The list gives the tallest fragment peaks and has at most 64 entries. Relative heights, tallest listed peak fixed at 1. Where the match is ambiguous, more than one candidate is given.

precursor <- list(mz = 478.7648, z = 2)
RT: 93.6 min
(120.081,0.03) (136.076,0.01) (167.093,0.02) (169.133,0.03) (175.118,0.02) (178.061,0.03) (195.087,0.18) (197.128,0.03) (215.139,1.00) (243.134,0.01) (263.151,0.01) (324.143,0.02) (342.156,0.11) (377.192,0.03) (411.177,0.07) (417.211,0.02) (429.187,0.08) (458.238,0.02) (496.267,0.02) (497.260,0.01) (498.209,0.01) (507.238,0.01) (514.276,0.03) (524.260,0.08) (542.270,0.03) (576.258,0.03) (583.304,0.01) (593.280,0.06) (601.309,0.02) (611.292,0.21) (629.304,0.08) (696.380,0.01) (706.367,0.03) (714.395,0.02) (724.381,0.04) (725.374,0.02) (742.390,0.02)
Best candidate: GHFSISIPV 0.99
Chemical formula: C45H69N11O12 | Explained intensity: 83% | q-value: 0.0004 | Organism: Homo sapiens | Neutral mass: 955.515 Da | Cleavage: one end was not made by the enzyme | Order not shown by the fragments: G1-H2, P8-V9
Fragment annotation:
imm. F: 120.081
a2: 167.093
b2: 195.087
y2-H2O: 197.128
y2: 215.139
b3-H2O: 324.143
b3: 342.156
b4-H2O: 411.177
b4: 429.187
a5: 514.276
b5-H2O: 524.260
b5: 542.270
a6: 601.309
b6-H2O: 611.292
b6: 629.304
a7: 714.395
b7-H2O: 724.381
b7: 742.390

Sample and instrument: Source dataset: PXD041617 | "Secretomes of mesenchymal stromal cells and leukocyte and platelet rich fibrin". The sample comes from Homo sapiens. Digest: trypsin. Fragmentation: HCD; instrument: LTQ Orbitrap Elite.